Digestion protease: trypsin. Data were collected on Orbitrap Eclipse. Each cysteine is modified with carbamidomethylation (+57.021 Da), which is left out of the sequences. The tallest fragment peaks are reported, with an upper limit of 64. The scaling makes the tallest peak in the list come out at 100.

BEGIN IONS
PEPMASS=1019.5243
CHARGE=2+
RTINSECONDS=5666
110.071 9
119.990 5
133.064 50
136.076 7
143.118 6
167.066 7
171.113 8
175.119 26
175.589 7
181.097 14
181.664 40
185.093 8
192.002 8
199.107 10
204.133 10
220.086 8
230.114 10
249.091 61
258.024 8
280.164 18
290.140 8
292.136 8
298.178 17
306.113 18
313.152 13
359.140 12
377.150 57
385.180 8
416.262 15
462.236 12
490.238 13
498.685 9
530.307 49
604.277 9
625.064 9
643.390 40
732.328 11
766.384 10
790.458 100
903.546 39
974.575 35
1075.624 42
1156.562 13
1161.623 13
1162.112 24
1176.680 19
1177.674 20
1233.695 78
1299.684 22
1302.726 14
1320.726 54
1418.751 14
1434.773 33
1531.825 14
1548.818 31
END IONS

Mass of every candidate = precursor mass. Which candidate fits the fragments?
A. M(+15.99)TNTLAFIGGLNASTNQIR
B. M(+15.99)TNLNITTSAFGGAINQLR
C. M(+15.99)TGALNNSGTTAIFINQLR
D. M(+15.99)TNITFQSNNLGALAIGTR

Choice C (M(+15.99)TGALNNSGTTAIFINQLR). The b and y ions that match come to 4 for A, 5 for B, 18 for C and 2 for D.

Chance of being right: 99%
Interpreted peaks: y1 +R (175.119) | y3 +QL (416.262) | y4 +N (530.307) | y5 +I (643.390) | y6 +F (790.458) | y7 +I (903.546) | y8 +A (974.575) | y9 +T (1075.624) | y10 +T (1176.680) | y11 +G (1233.695) | y12 +S (1320.726) | y13 +N (1434.773) | y14 +N (1548.818) | b2 +M(+15.99)T (249.091) | b3 +G (306.113) | b4 +A (377.150) | b5 +L (490.238) | b6 +N (604.277) | y12-H2O (1302.726) | b2-CH4SO (185.093) | b4-CH4SO (313.152) | b4-H2O (359.140) | a5 (462.236) | internal TGA (230.114) | y10+i (1177.674)